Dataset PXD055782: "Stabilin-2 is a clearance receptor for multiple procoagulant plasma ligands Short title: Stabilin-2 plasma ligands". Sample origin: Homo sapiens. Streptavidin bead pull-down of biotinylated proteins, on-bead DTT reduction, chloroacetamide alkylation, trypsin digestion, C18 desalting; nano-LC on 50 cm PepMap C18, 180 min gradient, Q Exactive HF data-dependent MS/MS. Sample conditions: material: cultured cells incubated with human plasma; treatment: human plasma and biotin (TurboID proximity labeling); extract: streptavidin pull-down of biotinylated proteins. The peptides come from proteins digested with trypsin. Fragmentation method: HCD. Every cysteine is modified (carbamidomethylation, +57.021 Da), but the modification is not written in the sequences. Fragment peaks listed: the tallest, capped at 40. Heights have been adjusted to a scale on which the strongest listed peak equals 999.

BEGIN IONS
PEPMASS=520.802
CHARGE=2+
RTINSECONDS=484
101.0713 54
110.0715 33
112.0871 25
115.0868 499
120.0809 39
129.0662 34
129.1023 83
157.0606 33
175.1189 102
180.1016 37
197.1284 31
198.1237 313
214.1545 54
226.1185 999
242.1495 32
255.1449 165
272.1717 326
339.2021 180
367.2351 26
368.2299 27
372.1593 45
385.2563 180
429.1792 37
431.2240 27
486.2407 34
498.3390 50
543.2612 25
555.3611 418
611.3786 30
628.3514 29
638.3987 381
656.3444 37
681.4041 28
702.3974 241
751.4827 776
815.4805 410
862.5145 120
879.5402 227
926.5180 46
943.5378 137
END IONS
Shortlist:
1. PQLM(+15.99)GIIPR [0.99]
Modifications: oxidation on M4; Chemical formula: C46H81N13O12S; Explained intensity: 83%; Bonds covered: 8 of 8; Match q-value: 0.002; Specificity: one end was not made by the enzyme; Residues whose order the peaks leave open: none
Interpreted peaks: {"101.0713": "imm Q", "112.0871": "imm R-NH3", "175.1189": "y1", "198.1237": "a2", "214.1545": "int QL-CO", "226.1185": "b2", "242.1495": "int QL", "255.1449": "y2-NH3", "272.1717": "y2", "339.2021": "b3", "368.2299": "y3-NH3", "385.2563": "y3", "486.2407": "b4", "498.3390": "y4", "543.2612": "b5", "555.3611": "y5", "628.3514": "a6", "638.3987": "y6-CH4SO", "656.3444": "b6", "702.3974": "y6", "751.4827": "y7-CH4SO", "815.4805": "y7", "879.5402": "y8-CH4SO", "926.5180": "y8-NH3", "943.5378": "y8"}